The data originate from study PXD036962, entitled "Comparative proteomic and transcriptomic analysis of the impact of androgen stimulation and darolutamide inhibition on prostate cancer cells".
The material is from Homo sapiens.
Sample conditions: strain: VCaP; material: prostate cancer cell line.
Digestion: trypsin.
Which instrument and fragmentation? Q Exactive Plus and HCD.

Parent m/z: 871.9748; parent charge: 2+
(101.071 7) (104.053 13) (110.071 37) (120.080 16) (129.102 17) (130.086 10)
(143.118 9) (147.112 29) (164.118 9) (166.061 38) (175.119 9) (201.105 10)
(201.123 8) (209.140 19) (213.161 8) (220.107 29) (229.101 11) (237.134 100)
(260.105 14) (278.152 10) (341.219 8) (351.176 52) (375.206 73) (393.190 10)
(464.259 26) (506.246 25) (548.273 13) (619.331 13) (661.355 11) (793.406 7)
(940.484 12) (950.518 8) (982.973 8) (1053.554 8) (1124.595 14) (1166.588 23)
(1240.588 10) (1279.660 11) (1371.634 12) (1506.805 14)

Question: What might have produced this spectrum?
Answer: VHNLITDFLALMPMK
Chance of being right: 99%
Other contenders: none close

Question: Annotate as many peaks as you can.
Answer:
b2	237.134
y3	375.206
b3	351.176
imm. H	110.071
y1	147.112
b4	464.259
y4	506.246
y10	1166.588
a2	209.140
y1-H2O	129.102
imm. F	120.080
b10	1124.595
y13	1506.805
y5	619.331
imm. M	104.053
b8	940.484
internal MP	229.101
b6-NH3	661.355
y11	1279.660
internal MP-CO	201.105
y1-NH3	130.086
y2	278.152
b9	1053.554
internal NLI	341.219
y8	950.518
b7	793.406

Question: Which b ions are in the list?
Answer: b2, b3, b4, b7, b8, b9 and b10.

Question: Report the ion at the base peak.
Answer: The signal at m/z 237.134 is annotated b2: the first 2 residues (VH), charge 1+.

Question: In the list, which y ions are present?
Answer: y1, y2, y3, y4, y5, y8, y10, y11 and y13.

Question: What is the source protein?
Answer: Nuclear pore complex protein Nup205 (NUP205, Q92621), residues 392 to 406.